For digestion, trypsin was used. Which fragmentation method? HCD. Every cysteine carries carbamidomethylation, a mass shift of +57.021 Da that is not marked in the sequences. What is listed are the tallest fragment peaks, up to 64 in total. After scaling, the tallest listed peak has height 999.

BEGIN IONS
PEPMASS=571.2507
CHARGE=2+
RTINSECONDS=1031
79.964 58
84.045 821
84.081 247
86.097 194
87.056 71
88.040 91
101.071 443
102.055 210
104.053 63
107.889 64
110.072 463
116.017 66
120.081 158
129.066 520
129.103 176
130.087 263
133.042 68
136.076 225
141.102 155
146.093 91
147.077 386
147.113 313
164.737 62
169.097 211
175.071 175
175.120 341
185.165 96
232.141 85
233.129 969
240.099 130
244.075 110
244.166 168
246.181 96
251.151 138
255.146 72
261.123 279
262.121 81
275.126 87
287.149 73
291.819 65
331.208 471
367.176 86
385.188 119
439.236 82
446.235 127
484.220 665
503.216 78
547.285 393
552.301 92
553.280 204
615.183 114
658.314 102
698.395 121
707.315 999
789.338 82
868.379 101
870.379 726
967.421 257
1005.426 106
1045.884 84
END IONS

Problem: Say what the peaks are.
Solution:
y1 +R: 175.120
y2 +G: 232.141
y3 +V: 331.208
y4 +D: 446.235
y5 +T: 547.285
y6 +C: 707.315
y7 +Y: 870.379
y8 +P: 967.421
y8++: 484.220
b2 +SS: 175.071
a2: 147.077
immonium D: 88.040
immonium C(cam): 133.042
immonium Y: 136.076

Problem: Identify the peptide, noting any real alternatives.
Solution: SSPYCTDVGR
Confidence: confident, 99%

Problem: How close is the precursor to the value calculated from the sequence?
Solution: m/z (calc) = 571.2508; error = -0.1 ppm.